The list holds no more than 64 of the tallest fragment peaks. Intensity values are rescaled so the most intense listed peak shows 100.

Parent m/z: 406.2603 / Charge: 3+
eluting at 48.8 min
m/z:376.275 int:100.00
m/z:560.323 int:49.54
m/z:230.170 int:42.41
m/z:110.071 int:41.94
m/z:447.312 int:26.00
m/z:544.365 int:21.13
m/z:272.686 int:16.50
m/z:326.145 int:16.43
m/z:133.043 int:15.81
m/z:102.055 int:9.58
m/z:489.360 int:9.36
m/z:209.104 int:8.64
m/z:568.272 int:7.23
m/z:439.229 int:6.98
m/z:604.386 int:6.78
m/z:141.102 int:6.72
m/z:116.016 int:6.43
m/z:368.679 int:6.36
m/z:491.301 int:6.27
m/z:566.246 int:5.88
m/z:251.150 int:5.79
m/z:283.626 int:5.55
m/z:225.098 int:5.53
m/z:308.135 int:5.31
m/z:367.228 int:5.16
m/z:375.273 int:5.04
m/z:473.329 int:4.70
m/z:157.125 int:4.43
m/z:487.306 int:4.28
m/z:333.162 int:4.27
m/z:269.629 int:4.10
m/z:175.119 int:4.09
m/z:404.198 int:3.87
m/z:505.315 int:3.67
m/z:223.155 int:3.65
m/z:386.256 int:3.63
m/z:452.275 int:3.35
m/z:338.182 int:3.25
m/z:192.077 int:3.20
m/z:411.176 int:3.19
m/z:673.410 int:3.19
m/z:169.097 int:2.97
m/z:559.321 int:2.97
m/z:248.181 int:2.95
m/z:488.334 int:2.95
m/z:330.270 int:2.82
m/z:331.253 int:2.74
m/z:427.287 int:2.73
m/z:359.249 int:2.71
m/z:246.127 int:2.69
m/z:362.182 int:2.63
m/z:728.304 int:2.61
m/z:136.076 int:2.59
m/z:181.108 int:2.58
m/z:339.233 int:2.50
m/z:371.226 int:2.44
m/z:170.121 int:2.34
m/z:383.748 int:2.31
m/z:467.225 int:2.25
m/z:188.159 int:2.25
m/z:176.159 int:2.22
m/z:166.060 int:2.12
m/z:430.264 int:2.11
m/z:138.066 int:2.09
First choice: K[+229.1629]SDIPAK[+229.1629]
Certainty: likely, 80%
Measured neutral mass: 1215.759 Da
Ion assignments:
y1 376.275
y2 447.312
y3 544.365
y3(2+) 272.686
b2(2+) 223.155
b3 560.323
b4 673.410
y1-NH3 359.249
b2-H2O 427.287
a1 330.270
int. PA-CO 141.102
int. PA 169.097
cleaved tag 230.170

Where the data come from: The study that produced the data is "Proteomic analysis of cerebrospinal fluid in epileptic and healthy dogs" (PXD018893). The origin of the sample is Canis lupus familiaris. Sample details: material: cerebrospinal fluid. The proteins had been digested by trypsin. For these measurements the instrument was Q Exactive Plus.